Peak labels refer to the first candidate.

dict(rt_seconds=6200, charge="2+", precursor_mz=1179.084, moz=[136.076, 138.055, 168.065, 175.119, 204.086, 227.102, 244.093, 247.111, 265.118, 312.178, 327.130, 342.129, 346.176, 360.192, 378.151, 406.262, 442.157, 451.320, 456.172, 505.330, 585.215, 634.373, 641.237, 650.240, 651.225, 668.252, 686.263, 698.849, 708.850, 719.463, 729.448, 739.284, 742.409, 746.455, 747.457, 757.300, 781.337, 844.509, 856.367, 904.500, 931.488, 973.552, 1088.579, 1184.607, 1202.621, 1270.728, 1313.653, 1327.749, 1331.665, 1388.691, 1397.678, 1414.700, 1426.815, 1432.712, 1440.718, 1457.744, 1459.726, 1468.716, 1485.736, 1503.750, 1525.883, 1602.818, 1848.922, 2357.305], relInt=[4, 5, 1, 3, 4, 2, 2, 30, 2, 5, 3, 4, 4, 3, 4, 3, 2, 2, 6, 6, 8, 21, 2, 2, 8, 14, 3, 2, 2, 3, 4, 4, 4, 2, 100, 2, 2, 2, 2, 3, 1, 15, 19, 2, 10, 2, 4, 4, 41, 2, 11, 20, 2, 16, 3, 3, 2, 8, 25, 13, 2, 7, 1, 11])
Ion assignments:
m/z 247.111: y2 +PM
m/z 378.151: y3 +M
m/z 406.262: b1 +(+304.21)-T
m/z 505.330: b2 +V
m/z 634.373: b3 +E
m/z 747.457: b4 +L
m/z 844.509: b5 +P
m/z 973.552: b6 +E
m/z 1088.579: b7 +D
m/z 1202.621: b8 +N
m/z 1331.665: b9 +E
m/z 1432.712: b10 +T
m/z 1503.750: b11 +A
m/z 1602.818: b12 +V
m/z 729.448: b4-H2O
m/z 1184.607: b8-H2O
m/z 1313.653: b9-H2O
m/z 1414.700: b10-H2O
m/z 1485.736: b11-H2O
m/z 1848.922: b14-H2O
m/z 719.463: a4
m/z 227.102: internal PE
m/z 244.093: internal NE
m/z 265.118: internal YT
m/z 342.129: internal PED
m/z 456.172: internal PEDN
m/z 585.215: internal PEDNE
m/z 686.263: internal PEDNET
m/z 136.076: imm Y
Interpretation: (+304.21)-TVELPEDNETAVYTLMPM
Confidence: confident
Modifications: a TMTpro tag on the N-terminus
Chemical formula: C97[13C]7H166N20[15N]2O35S2
Calculated mass: 2356.1503 Da
Explained intensity: 74%
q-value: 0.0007
Organism: Rattus norvegicus

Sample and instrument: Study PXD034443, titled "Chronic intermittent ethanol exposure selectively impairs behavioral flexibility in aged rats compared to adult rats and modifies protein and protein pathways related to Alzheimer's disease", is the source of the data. This sample is of Rattus norvegicus origin. Sample details: material: hippocampus; time: aged (70 weeks old at start); tmt mix: ethanol gavage and water gavage rats; fraction: 17. The digestion used trypsin. The peptides were measured on Q Exactive HF.